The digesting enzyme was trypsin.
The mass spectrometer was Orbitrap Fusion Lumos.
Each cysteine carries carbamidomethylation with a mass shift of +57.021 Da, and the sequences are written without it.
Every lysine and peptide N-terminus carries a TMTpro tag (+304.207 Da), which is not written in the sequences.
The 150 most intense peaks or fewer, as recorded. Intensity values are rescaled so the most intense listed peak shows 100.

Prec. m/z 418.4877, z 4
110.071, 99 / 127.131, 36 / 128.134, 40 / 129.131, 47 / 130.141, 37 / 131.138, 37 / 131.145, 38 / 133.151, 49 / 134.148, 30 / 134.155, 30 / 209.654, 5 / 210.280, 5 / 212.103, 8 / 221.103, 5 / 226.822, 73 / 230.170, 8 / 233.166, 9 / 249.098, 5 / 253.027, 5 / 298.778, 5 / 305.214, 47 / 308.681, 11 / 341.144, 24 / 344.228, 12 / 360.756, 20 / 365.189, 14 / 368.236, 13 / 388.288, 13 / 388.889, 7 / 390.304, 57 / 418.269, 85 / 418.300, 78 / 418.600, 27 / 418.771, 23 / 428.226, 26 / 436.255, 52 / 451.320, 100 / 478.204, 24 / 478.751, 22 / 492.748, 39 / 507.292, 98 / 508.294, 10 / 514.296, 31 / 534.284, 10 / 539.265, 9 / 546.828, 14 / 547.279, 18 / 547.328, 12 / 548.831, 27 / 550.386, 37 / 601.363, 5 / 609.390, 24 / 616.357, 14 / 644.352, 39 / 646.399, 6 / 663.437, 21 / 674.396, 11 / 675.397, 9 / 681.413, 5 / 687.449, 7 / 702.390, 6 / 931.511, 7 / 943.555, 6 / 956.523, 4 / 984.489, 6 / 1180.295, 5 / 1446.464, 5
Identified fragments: y1 +K at 451.32 | y2 +V at 550.39 | y3 +H at 687.45 | y3^2+ at 344.23 | y6^2+ +PNE at 514.30 | y7^3+ +H at 388.89 | b1 +M at 436.26 | b2 +A at 507.29 | b3 +H at 644.35 | b5^2+ +PN at 428.23 | b6 +E at 984.49 | b6^2+ at 492.75 | a3 at 616.36 | PN internal at 212.10 | PNE internal at 341.14 | HPNE internal at 478.20 | imm. H at 110.07 | intact tag at 305.21 | reporter ion at 127.13 | reporter ion at 128.13 | reporter ion at 129.13 | reporter ion at 130.14 | reporter ion at 131.14 | reporter ion at 131.15 | reporter ion at 133.15 | reporter ion at 134.15 | reporter ion at 134.16 | b2 13C at 508.29
Potential peptides: {"MAHPNEHVK": 0.99}
Monoisotopic mass: 1669.9219 Da
Species: Bdellovibrio bacteriovorus
Order not shown by the fragments: P4-N5